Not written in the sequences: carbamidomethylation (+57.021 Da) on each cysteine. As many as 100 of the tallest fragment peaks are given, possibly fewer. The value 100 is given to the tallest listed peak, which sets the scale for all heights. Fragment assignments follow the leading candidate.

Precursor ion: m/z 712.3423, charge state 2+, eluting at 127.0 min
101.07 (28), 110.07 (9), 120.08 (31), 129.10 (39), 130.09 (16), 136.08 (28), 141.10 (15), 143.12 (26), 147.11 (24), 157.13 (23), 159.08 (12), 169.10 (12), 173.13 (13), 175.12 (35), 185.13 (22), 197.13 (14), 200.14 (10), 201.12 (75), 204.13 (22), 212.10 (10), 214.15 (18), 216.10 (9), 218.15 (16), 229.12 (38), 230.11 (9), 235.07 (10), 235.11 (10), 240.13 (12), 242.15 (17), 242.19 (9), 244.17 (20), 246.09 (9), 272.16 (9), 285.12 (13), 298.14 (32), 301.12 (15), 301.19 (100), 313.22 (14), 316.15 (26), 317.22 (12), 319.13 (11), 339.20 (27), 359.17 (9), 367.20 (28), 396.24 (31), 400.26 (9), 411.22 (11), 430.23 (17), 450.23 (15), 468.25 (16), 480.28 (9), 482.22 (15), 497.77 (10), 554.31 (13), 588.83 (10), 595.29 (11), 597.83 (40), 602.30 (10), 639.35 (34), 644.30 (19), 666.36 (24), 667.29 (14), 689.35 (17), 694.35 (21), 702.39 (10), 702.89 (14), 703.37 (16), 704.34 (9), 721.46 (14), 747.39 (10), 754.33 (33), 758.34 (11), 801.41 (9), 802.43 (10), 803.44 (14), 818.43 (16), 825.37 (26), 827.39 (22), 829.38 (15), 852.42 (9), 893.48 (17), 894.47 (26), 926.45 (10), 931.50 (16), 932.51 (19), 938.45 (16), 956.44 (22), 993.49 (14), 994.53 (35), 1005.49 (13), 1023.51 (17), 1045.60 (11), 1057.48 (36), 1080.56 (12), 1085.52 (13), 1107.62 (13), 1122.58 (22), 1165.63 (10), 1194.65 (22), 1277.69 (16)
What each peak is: 147.11 = y1 +K | 218.15 = y2 +A | 317.22 = y3 +V | 480.28 = y4 +Y | 827.39 = y7 +EM[Oxidation]A | 956.44 = y8 +E | 1057.48 = y9 +T | 367.20 = b4 | 468.25 = b5 +T | 129.10 = y1-H2O | 130.09 = y1-NH3 | 200.14 = y2-H2O | 201.12 = y2-NH3 | 993.49 = y9-CH4SO | 450.23 = b5-H2O | 240.13 = a3 | 339.20 = a4 | 101.07 = imm(Q) | 136.08 = imm(Y)
Match: [Gln->pyro-Glu]-QGVVTEEM[Oxidation]AYVAK (confidence 0.99)
Mods: cyclisation to pyroglutamate on the N-terminus and oxidation on M8
Theoretical neutral mass: 1422.6701 Da
Precursor error: -0.0 ppm
Intensity explained: 24%

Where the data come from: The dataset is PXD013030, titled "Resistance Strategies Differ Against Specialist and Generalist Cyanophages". The digesting enzyme was trypsin. Run on Q Exactive, fragmented with HCD.